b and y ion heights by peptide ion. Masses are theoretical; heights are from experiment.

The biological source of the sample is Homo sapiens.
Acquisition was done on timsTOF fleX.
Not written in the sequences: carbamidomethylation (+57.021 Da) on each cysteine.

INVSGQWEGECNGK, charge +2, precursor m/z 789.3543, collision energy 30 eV
327.203:67.5 b3 | 414.235:82.5 b4 |
478.208:40.0 y4 | 664.272:55.0 y6 |
785.394:27.5 b7 | 793.315:56.2 y7 |
979.394:100.0 y8 | 1107.452:48.8 y9 |
1164.474:23.8 y10 | 1251.506:28.8 y11 |
1350.574:40.0 y12 | 1374.574:66.3 b12

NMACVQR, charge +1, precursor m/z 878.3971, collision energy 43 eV
246.091:91.7 b2 | 303.178:64.3 y2 |
317.128:70.2 b3 | 402.246:100.0 y3 |
477.158:54.8 b4 | 562.277:54.8 y4 |
576.227:53.6 b5 | 704.285:59.5 b6 |
764.354:39.3 y6

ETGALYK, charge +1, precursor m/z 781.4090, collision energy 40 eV
288.119:67.6 b3 | 310.176:98.5 y2 |
359.156:100.0 b4 | 423.260:47.1 y3 |
472.240:76.5 b5 | 494.297:77.9 y4 |
635.304:97.1 b6 | 652.366:80.9 y6

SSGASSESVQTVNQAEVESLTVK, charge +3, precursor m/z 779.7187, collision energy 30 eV
347.229:74.8 y3 | 388.232:81.5 y7++ |
390.162:35.5 b5 | 452.753:44.4 y8++ |
460.313:97.8 y4 | 488.271:17.0 y9++ |
547.345:100.0 y5 | 606.237:51.9 b7 |
609.322:74.1 y11++ | 658.856:73.3 y12++ |
676.388:72.6 y6 | 693.269:36.3 b8 |
709.380:54.1 y13++ | 773.410:36.3 y14++ |
775.456:25.2 y7 | 792.337:74.1 b9 |
904.499:44.4 y8 | 920.396:31.9 b10 |
930.981:90.4 y17++ | 975.536:39.3 y9 |
1018.013:34.1 y19++ | 1021.443:31.9 b11 |
1082.042:41.5 y21++ | 1103.594:69.6 y10 |
1120.512:43.0 b12 | 1217.637:41.5 y11 |
1234.555:74.1 b13 | 1417.753:47.4 y13 |
1545.812:27.4 y14

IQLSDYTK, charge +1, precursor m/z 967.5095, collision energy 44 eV
411.224:26.1 y3 | 442.266:66.9 b4 |
526.251:42.6 y4 | 557.293:42.6 b5 |
613.283:53.0 y5 | 720.356:65.2 b6 |
726.367:48.7 y6 | 821.404:60.0 b7 |
854.425:100.0 y7

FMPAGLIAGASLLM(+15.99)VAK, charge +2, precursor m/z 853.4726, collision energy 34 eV
447.206:43.8 b4 | 577.338:66.3 y5 |
617.312:76.4 b6 | 730.396:56.2 b7 |
777.454:98.9 y7 | 801.433:61.8 b8 |
848.491:100.0 y8 | 905.512:36.0 y9 |
976.550:58.4 y10 | 1089.634:94.4 y11 |
1330.776:61.8 y14 | 1427.829:60.7 y15

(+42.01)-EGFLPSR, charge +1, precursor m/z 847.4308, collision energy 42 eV
359.204:77.5 y3 | 376.150:100.0 b3 |
472.288:98.9 y4 | 489.234:24.7 b4 |
619.356:89.9 y5

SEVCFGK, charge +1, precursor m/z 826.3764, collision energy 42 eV
351.203:94.7 y3 | 476.181:88.0 b4 |
511.233:88.0 y4 | 610.302:100.0 y5 |
623.249:66.7 b5 | 680.271:84.0 b6

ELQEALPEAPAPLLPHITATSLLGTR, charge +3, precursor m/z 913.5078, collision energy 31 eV
371.193:33.5 b3 | 500.235:32.4 b4 |
571.272:42.2 b5 | 684.356:76.3 b6 |
879.517:32.4 y17++ | 915.036:38.7 y18++ |
979.557:42.2 y19++ | 981.489:5.8 b9 |
996.544:83.8 b19++ | 1028.083:100.0 y20++ |
1084.625:42.8 y21++ | 1120.144:32.4 y22++ |
1248.695:35.3 y24++

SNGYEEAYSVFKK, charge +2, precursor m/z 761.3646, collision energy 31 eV
422.276:38.3 y3 | 521.345:63.8 y4 |
551.210:40.4 b5 | 608.377:95.8 y5 |
680.252:35.1 b6 | 751.289:100.0 b7 |
771.440:10.6 y6 | 842.477:10.6 y7 |
914.353:55.3 b8 | 971.520:25.5 y8 |
1100.453:45.8 b10 | 1100.562:10.6 y9 |
1263.626:77.6 y10 | 1320.647:9.6 y11

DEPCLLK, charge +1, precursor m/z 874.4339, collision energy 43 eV
373.281:91.0 y3 | 502.160:31.5 b4 |
615.244:82.0 b5 | 630.364:100.0 y5 |
728.328:96.6 b6 | 759.407:85.4 y6

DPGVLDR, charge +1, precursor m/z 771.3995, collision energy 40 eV
270.108:8.4 b3 | 369.177:11.5 b4 |
403.230:7.9 y3 | 559.320:18.1 y5 |
597.288:5.0 b6 | 656.373:100.0 y6

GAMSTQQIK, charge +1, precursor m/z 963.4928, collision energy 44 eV
516.314:100.0 y4 | 576.245:8.3 b6 |
617.362:19.4 y5 | 704.303:42.6 b7 |
704.394:31.5 y6 | 817.387:82.4 b8 |
906.471:45.4 y8